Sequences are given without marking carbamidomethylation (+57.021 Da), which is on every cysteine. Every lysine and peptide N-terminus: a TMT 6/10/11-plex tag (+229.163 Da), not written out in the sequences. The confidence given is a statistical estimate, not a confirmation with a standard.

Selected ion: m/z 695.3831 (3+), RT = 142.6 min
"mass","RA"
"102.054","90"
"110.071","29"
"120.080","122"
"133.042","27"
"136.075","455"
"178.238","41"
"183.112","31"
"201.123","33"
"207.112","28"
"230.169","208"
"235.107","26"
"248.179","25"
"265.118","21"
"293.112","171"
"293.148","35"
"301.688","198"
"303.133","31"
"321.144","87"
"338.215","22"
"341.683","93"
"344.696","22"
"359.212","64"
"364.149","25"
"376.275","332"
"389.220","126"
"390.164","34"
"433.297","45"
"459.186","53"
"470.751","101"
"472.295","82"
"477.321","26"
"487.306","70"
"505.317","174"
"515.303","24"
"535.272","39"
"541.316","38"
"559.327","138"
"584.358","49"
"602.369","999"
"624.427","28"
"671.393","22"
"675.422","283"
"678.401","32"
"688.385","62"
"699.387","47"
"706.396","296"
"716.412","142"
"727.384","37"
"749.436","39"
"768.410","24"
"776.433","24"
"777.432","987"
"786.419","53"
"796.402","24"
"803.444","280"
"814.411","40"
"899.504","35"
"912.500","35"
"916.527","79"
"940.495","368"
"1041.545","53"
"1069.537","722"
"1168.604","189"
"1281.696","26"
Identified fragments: 102.054 (imm(E)); 120.080 (imm(F)); 136.075 (imm(Y)); 183.112 (IS-H2O internal); 201.123 (IS internal); 207.112 (SF-CO internal); 230.169 (tag ion); 235.107 (SF internal); 265.118 (YE-CO internal); 293.112 (YE internal); 301.688 (y3^2+); 359.212 (b1); 364.149 (AYE internal); 376.275 (y1); 472.295 (b2); 487.306 (y2-H2O); 505.317 (y2); 541.316 (b3-H2O); 559.327 (b3); 584.358 (y3-H2O); 602.369 (y3); 678.401 (a4); 688.385 (b4-H2O); 699.387 (y4-NH3); 706.396 (b4); 716.412 (y4); 749.436 (a5); 777.432 (b5); 786.419 (y5-NH3); 803.444 (y5); 899.504 (y6-NH3); 912.500 (a6); 916.527 (y6); 940.495 (b6); 1041.545 (a7); 1069.537 (b7); 1168.604 (b8); 1281.696 (b9)
Peptide call: EISFAYEVLSNPEK, probability 0.99
Mods: only the fixed ones; Formula: C90[13C]8H152N18[15N]2O29; Precursor error: +1.5 ppm; Intensity explained: 84%; Cleavages seen: 13 of 13; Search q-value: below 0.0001; Organism: Felis catus

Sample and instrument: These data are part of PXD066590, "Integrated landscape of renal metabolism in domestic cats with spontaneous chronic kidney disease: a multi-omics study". The sample was prepared from Felis catus. Sample details: material: kidney cortex. Digested with trypsin. Spectra were acquired on Orbitrap Fusion Lumos.